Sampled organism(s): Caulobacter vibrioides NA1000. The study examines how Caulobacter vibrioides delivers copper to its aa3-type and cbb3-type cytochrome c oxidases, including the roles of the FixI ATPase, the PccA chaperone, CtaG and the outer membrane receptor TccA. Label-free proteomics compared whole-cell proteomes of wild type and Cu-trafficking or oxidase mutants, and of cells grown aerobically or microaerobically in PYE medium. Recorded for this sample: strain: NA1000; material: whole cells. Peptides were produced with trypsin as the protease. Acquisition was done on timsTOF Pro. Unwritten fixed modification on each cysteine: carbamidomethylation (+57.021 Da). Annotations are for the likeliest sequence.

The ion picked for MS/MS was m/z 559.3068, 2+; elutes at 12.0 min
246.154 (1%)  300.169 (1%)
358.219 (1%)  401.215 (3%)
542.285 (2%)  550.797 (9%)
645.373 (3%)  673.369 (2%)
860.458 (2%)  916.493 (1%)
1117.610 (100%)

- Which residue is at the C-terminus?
  Arginine, R.

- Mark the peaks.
  246.154 (y2) | 645.373 (y6) | 860.458 (y8) | 673.369 (b6) | 401.215 (b7 2+) | 300.169 (y3-NH3) | 358.219 (a3) | 550.797 (prec-NH3 2+) | 1117.610 (prec)

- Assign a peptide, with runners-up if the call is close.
  RTQSSLQAAR, 0.99

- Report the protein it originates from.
  Pentapeptide repeat protein (CCNA_02342, A0A0H3CBU5), residues 359 to 368.

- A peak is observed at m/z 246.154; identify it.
  The peak at m/z 246.154 belongs to y2, i.e. the last 2 residues (AR), charge 1+.

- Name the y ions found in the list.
  y2, y6 and y8.

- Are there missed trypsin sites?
  1 found, after R1.